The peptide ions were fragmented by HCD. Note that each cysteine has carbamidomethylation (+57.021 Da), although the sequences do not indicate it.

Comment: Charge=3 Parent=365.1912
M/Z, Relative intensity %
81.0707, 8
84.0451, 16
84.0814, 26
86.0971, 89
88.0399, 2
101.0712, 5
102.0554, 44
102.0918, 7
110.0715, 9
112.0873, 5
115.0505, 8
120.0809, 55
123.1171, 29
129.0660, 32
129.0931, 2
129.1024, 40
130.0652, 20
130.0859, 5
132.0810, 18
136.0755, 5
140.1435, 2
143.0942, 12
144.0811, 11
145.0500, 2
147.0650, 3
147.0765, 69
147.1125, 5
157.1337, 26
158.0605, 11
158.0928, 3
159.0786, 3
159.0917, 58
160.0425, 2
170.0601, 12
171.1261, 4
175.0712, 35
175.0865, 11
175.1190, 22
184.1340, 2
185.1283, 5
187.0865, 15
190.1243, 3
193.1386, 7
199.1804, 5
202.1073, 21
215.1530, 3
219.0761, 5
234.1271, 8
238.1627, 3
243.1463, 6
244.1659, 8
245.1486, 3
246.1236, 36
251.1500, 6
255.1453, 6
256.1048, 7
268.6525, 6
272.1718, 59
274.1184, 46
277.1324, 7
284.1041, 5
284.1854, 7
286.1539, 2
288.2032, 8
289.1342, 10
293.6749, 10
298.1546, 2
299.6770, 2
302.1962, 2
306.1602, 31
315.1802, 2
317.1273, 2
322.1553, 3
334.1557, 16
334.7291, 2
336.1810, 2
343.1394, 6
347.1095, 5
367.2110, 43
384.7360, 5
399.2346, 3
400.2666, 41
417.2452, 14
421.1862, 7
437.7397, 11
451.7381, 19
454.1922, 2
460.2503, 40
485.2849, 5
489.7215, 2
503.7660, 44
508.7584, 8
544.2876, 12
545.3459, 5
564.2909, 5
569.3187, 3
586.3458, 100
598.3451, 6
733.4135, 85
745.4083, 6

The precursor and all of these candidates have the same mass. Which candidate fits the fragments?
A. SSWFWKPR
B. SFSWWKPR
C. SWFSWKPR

Selected: A, SSWFWKPR.

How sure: confident, 99%
Peak assignments: 586.3458 (y4) | 733.4135 (y5) | 147.0765 (a2) | 272.1718 (y2) | 159.0917 (immonium W) | 120.0809 (immonium F) | 274.1184 (int. SW) | 503.7660 (y7++) | 367.2110 (y5++) | 400.2666 (y3) | 460.2503 (y6++) | 246.1236 (int. SW-CO) | 175.0712 (b2) | 306.1602 (int. WF-CO) | 84.0814 (immonium K-NH3) | 175.1190 (y1) | 451.7381 (y6-NH3++) | 334.1557 (int. WF) | 293.6749 (y4++) | 421.1862 (int. SWF) | 343.1394 (b3-H2O) | 255.1453 (y2-NH3) | 112.0873 (immonium R-NH3) | 158.0928 (y1-NH3) | 569.3187 (y4-NH3) | 315.1802 (int. WK) | 336.1810 (y7+++)